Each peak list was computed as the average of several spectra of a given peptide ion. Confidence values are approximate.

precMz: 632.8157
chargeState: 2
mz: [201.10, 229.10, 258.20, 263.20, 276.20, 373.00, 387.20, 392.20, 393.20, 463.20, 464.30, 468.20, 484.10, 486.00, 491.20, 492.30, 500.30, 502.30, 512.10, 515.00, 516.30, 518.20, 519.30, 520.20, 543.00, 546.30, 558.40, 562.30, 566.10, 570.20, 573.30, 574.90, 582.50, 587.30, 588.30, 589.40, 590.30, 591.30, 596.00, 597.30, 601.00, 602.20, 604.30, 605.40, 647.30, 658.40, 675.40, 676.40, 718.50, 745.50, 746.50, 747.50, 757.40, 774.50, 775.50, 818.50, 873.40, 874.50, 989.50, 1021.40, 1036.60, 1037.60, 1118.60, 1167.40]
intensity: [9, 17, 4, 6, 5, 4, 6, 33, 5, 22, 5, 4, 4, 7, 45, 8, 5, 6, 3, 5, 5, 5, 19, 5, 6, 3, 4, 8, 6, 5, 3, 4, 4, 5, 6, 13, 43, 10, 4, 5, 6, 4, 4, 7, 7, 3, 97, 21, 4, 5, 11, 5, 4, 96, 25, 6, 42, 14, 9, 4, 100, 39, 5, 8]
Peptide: PMYVVGVNEEK - near certain
Modified residues: none
Share of listed intensity explained: 82%
Cleavages seen: 9 of 10
Organism: Schizosaccharomyces pombe
Stretches of unproven order: N8-E9
Peak assignments:
y9: 1036.60
y6: 675.40
y7: 774.50
b4: 491.20
b5: 590.30
y8: 873.40
y9 isotope: 1037.60
b3: 392.20
y7 isotope: 775.50
a4: 463.20
y6 isotope: 676.40
y4: 519.30
b2: 229.10
y8 isotope: 874.50
b7: 746.50
b5 isotope: 591.30
a2: 201.10
b9: 989.50
a5: 562.30
y10: 1167.40
b4 isotope: 492.30
b6: 647.30
y3-H2O: 387.20
y4-NH3: 502.30
b3 isotope: 393.20
b7 isotope: 747.50
b10: 1118.60
y4 isotope: 520.20
y2: 276.20
y7-NH3: 757.40
y2-H2O: 258.20
y6-NH3: 658.40

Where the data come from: Biological source: Schizosaccharomyces pombe. Fragmentation used: CID. Expect fragment mass errors of up to 0.5 m/z.